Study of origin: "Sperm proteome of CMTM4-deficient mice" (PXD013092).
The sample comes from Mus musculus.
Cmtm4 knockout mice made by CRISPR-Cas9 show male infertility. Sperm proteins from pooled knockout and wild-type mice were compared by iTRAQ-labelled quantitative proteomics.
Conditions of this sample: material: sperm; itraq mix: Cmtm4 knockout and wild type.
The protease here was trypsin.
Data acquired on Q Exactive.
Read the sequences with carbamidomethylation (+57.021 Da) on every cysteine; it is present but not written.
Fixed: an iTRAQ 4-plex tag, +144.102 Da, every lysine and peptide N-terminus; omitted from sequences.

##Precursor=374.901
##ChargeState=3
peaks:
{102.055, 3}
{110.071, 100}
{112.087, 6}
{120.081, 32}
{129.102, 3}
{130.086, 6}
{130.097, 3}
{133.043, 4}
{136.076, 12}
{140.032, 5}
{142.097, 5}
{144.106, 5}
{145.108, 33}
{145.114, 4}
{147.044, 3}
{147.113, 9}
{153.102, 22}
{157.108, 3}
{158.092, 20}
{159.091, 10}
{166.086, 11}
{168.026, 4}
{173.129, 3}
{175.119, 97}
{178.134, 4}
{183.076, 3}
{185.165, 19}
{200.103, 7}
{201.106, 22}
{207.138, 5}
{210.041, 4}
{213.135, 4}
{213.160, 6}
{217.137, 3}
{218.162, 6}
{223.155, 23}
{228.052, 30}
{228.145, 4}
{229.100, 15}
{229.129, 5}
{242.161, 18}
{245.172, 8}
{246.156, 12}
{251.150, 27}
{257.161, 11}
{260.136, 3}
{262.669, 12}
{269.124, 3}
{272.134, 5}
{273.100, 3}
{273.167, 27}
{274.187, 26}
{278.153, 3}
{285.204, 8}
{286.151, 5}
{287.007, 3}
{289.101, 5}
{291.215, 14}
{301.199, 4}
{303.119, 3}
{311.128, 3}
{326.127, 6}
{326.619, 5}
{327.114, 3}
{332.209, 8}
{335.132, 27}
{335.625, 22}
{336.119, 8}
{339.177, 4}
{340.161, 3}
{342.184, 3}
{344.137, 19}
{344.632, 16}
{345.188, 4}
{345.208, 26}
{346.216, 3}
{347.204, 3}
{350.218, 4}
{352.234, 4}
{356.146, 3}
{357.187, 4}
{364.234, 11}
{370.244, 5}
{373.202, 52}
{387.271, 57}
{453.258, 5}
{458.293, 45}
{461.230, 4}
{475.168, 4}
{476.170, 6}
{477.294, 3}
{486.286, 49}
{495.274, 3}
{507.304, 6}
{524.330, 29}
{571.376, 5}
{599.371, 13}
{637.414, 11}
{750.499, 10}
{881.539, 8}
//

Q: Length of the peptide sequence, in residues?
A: It has 8 residues.

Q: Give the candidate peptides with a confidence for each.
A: PMLLHLVR - 99%

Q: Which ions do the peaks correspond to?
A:
  110.071 immonium H
  175.119 y1
  387.271 y3
  373.202 b2
  486.286 b3
  458.293 a3
  145.108 whole tag
  524.330 y4
  251.150 int LH
  345.208 a2
  274.187 y2
  223.155 int LH-CO
  158.092 y1-NH3
  185.165 int LV-CO
  242.161 b1
  599.371 b4
  262.669 y4^2+
  364.234 int LLH
  257.161 y2-NH3
  637.414 y5
  750.499 y6
  881.539 y7
  213.160 int LV
  507.304 y4-NH3
  112.087 immonium R-NH3
  370.244 y3-NH3
  571.376 a4
  350.218 int HLV
  157.108 y1-H2O
  495.274 int MLLH